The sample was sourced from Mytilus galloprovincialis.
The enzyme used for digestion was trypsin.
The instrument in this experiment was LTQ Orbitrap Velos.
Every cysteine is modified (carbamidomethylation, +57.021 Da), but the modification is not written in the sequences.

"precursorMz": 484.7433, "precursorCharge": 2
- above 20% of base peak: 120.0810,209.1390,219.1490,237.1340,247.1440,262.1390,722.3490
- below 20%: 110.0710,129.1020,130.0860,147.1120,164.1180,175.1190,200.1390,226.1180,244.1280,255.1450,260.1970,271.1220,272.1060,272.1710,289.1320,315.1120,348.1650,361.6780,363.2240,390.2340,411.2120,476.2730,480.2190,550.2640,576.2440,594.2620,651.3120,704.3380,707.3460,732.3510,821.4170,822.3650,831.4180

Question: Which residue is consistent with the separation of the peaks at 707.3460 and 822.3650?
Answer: With a residue mass of 115.0269, aspartate (D) matches the gap of 115.0190.

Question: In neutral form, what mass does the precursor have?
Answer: 967.472 Da [(m/z − 1.00728) × 2].

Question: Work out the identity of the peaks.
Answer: 110.0710 (immonium H) | 129.1020 (y1-H2O) | 130.0860 (y1-NH3) | 147.1120 (y1) | 209.1390 (a2) | 237.1340 (b2) | 244.1280 (y2-H2O) | 262.1390 (y2) | 348.1650 (b3-H2O) | 480.2190 (b4) | 594.2620 (b5) | 707.3460 (b6) | 732.3510 (y6) | 822.3650 (b7) | 831.4180 (y7)

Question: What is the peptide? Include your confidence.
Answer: HVENNLDK
Confidence in the match: 99%

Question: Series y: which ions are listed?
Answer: y1, y2, y6 and y7.

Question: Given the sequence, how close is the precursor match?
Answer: That is an error of -0.3 ppm, since the calculated m/z is 484.7434.

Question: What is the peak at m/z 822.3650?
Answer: Identity of m/z 822.3650: b7 - the first 7 residues (HVENNLD), charge 1+.